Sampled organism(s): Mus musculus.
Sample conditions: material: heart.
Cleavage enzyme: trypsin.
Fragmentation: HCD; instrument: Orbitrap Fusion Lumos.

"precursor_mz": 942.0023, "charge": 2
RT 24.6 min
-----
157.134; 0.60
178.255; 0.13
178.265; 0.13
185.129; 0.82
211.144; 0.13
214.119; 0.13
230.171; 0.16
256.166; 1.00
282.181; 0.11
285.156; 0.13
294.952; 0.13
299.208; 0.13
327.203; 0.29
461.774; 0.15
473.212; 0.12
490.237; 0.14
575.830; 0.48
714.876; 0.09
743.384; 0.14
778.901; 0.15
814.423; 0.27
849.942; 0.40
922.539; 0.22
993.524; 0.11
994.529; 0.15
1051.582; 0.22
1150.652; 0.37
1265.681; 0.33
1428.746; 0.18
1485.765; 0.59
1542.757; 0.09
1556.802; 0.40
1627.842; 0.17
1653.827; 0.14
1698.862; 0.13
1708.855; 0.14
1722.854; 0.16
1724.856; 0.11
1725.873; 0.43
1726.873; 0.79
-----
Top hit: ALAAAGYDVEK[TMTpro]NNSR
Confidence: near certain
Could also be: none in contention
PTMs: a TMTpro tag on K11
Formula: C74[13C]7H132N22[15N]2O27
Cleavages seen: 10 of 14
Residues the ladder does not order: A1-L2, N12-R15
Fragment matches: 490.237: y4, 922.539: y5, 1051.582: y6, 1150.652: y7, 575.830: y7²⁺, 1265.681: y8, 1428.746: y9, 714.876: y9²⁺, 1485.765: y10, 743.384: y10²⁺, 1556.802: y11, 778.901: y11²⁺, 1627.842: y12, 814.423: y12²⁺, 1698.862: y13, 849.942: y13²⁺, 185.129: b2, 256.166: b3, 327.203: b4, 473.212: y4-NH3, 157.134: a2, 299.208: a4, 214.119: internal-AAA